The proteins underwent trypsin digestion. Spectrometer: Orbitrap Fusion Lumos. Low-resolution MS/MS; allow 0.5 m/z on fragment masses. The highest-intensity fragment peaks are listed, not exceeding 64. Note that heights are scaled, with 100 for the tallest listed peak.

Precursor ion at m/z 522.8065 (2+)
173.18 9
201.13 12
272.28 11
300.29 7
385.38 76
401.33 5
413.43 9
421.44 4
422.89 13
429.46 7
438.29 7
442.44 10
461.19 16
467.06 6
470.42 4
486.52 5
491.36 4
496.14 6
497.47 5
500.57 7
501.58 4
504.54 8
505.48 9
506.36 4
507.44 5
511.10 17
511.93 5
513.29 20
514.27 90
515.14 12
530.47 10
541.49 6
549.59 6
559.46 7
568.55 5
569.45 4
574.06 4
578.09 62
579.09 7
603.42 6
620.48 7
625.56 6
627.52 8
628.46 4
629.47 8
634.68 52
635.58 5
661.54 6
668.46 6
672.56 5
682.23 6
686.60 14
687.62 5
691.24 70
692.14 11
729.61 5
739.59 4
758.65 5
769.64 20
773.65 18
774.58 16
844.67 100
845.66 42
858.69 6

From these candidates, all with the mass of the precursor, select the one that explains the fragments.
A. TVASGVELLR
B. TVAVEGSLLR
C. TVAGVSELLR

(A)
Matched b and y ion counts: 10 for A, 7 for B and 8 for C.

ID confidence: secure, 99%
Peak labels: y_3 401.33, y_4 530.47, y_5 629.47, y_6 686.60, y_7 773.65, y_8 844.67, y_8(2+) 422.89, b_2 201.13, b_3 272.28, y_6-H2O 668.46, b_6-H2O 497.47, b_8-H2O 739.59, a_2 173.18, precursor-H2O(2+) 514.27, y_6+i 687.62, y_8+i 845.66